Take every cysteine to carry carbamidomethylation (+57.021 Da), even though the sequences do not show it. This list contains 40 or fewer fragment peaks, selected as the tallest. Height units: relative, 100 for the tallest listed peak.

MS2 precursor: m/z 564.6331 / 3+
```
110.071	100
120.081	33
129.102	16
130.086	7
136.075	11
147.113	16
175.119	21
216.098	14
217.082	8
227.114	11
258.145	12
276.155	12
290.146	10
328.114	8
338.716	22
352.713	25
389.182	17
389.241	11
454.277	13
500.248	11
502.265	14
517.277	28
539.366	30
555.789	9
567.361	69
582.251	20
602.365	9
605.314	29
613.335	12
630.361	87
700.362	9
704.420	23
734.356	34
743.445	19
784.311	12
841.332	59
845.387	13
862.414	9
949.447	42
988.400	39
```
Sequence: KPYQLISQESEIEK [very strong, 99%]
Calculated monoisotopic mass: 1690.8778 Da | Share of listed intensity explained: 44% | Cleavages seen: 9 of 13 | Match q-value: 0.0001 | Protein match: Excitatory amino acid transporter 1 (SLC1A3, P46411) | Organism: Bos taurus | Residues the ladder does not order: K1-Q4, S10-E11
Interpreted peaks:
```
110.071	100 <?>
120.081	33 <?>
129.102	16 <y1-H2O>
130.086	7 <y1-NH3>
136.075	11 <imm. Y>
147.113	16 <y1>
175.119	21 <?>
216.098	14 <?>
217.082	8 <?>
227.114	11 <?>
258.145	12 <y2-H2O>
276.155	12 <y2>
290.146	10 <?>
328.114	8 <?>
338.716	22 <?>
352.713	25 <?>
389.182	17 <internal PYQ>
389.241	11 <y3>
454.277	13 <?>
500.248	11 <b4-NH3>
502.265	14 <internal PYQL>
517.277	28 <b4>
539.366	30 <?>
555.789	9 <?>
567.361	69 <?>
582.251	20 <?>
602.365	9 <a5>
605.314	29 <y5>
613.335	12 <b5-NH3>
630.361	87 <b5>
700.362	9 <b12-NH3++>
704.420	23 <?>
734.356	34 <y6>
743.445	19 <b6>
784.311	12 <?>
841.332	59 <?>
845.387	13 <y7-NH3>
862.414	9 <y7>
949.447	42 <y8>
988.400	39 <?>
```

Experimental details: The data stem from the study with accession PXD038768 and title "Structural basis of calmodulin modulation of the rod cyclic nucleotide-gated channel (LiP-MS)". organism=Bos taurus. Sample details: material: rod outer segment membranes. Proteolysis was carried out with trypsin. Instrument = Orbitrap Exploris 480; fragmentation = HCD.